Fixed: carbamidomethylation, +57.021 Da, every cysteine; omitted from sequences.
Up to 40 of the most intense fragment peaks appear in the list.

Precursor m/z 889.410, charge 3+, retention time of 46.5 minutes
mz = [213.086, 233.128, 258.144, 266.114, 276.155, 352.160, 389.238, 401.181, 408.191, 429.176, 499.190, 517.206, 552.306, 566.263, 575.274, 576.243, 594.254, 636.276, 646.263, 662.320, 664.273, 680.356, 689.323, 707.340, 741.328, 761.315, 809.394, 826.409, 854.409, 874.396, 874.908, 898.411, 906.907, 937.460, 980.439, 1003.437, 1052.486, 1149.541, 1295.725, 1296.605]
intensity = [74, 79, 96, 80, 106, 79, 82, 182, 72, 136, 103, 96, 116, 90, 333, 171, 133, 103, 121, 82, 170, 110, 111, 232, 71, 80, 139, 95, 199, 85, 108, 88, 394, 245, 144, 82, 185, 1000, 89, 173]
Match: EGPYFIFPGGGTM[+15.9949]FPDGAEQYIEK (prob. 99%)
Mods: oxidation on M13; Share of listed intensity explained: 77%; Backbone bonds with an ion: 12 of 23
Explained peaks:
276.155	y2
389.238	y3
552.306	y4
680.356	y5
809.394	y6
937.460	y8
1052.486	y9
1149.541	y10
575.274	y10++
1296.605	y11
906.907	y17++
980.439	y18++
594.254	b5
707.340	b6
854.409	b7
258.144	y2-H2O
566.263	y10-H2O++
874.908	y17-CH4SO++
266.114	b3-H2O
429.176	b4-H2O
576.243	b5-H2O
689.323	b6-H2O
826.409	a7
213.086	int. PD
408.191	int. PYF
517.206	int. PGGGTM[+15.9949]

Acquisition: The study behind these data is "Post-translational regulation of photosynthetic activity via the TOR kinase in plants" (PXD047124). The sample analysed here came from Nicotiana benthamiana. Sample conditions: material: leaf; treatment: biotin labelling; extract: streptavidin enrichment of biotinylated proteins. Proteins were digested with trypsin. Mass spectrometer Q Exactive, fragmentation HCD.